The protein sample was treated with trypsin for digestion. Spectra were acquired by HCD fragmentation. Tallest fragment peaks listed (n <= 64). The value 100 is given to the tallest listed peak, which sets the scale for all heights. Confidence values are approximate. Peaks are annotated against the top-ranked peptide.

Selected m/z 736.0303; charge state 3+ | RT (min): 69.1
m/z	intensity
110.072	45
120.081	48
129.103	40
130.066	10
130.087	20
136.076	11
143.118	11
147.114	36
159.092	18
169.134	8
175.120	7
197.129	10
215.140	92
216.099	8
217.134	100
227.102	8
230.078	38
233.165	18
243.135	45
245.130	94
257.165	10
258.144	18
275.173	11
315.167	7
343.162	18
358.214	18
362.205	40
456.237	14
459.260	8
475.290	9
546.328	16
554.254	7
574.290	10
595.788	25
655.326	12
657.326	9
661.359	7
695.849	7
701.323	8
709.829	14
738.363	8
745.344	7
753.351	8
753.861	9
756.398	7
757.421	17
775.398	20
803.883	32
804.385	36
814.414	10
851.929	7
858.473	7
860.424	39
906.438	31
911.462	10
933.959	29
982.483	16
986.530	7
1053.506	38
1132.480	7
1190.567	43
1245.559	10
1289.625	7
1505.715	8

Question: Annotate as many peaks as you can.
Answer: 110.07 immonium H | 120.08 immonium F | 129.10 y1-H2O | 130.09 y1-NH3 | 147.11 y1 | 215.14 a2 | 216.10 int(SQ) | 217.13 int(PF-CO) | 227.10 int(EP) | 230.08 int(ND) | 243.14 b2 | 245.13 int(PF) | 258.14 y2-NH3 | 275.17 y2 | 358.21 int(PFI) | 362.21 y3 | 459.26 int(PFIT) | 475.29 y4 | 546.33 y5 | 574.29 int(PFITD) | 595.79 y10^2 | 655.33 y17^3 | 661.36 y6 | 695.85 y12^2 | 775.40 y7 | 803.88 y14^2 | 804.39 y14^2 13C | 860.42 y15^2 | 906.44 y8 | 933.96 y16^2 | 982.48 y17^2 | 1053.51 y9 | 1190.57 y10 | 1289.63 y11 | 1505.72 y13

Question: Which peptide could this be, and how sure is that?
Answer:
* LEPFITDTVHFMNDAISQK (prob. 99%)